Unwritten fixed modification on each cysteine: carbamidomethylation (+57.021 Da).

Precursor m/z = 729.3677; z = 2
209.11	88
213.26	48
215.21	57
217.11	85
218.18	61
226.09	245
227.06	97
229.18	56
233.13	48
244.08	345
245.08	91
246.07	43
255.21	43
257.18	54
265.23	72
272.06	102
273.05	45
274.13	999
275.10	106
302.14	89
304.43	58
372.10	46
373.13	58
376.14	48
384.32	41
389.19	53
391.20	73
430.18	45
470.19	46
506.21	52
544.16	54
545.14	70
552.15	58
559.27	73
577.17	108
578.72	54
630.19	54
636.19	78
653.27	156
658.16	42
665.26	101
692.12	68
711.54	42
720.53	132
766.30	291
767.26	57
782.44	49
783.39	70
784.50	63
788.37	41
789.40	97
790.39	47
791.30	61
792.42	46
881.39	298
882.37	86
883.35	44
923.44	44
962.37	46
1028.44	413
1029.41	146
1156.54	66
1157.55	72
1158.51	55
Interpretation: SVDKFDLTYDVR
Match confidence: near certain
Mods: none; Calculated mass: 1456.7198 Da; Precursor mass error: +0.7 ppm; Bond coverage: 7 of 11; Protein: RNA polymerase sigma-F factor (sigF, P07860); Residues the ladder does not order: S1-D3, D10-R12
Marked peaks: 389.19 = y3+ +DVR, 552.15 = y4+ +Y, 653.27 = y5+ +T, 766.30 = y6+ +L, 881.39 = y7+ +D, 1028.44 = y8+ +F, 578.72 = y9++ +K, 302.14 = b3+ +SVD, 430.18 = b4+ +K, 577.17 = b5+ +F, 692.12 = b6+ +D, 257.18 = y2-NH3+, 372.10 = y3-NH3+, 559.27 = b5-H2O+, 788.37 = b7-NH3+, 274.13 = y2+ or a3+, 720.53 = parent-H2O++, 767.26 = y6+ M+1, 882.37 = y7+ M+1, 1029.41 = y8+ M+1

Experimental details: The specimen is from Bacillus subtilis subsp. subtilis NCIB 3610 = ATCC 6051 = DSM 10. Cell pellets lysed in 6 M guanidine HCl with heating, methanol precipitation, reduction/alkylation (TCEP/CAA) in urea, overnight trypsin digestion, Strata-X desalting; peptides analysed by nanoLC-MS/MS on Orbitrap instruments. Peptides were produced with trypsin as the protease. Frag. method: HCD. Expect fragment mass errors of up to 0.5 m/z.